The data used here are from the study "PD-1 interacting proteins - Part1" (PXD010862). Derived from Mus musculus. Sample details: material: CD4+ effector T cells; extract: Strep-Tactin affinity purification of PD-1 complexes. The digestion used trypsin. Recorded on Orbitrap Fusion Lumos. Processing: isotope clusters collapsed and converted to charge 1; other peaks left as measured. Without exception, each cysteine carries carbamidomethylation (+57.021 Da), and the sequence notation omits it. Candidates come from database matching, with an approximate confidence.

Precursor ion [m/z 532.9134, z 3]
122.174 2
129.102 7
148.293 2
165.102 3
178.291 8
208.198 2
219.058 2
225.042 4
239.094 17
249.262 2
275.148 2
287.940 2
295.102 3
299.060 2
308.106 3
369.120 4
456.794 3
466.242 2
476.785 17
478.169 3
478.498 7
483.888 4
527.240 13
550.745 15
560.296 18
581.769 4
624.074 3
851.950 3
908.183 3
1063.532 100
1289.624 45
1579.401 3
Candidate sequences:
1. FCKDDENKPCRK	good, 90%
Error: -0.0 ppm
Protein's organism: Mus musculus
Precursor neutral mass: 1595.718 Da
Residues the ladder does not order: K3-D5, E6-K8, P9-K12
Interpreted peaks:
129.102: y1-H2O
308.106: b2
466.242: y7++
483.888: y11+++
527.240: parent-NH3+++
560.296: y4
1289.624: y10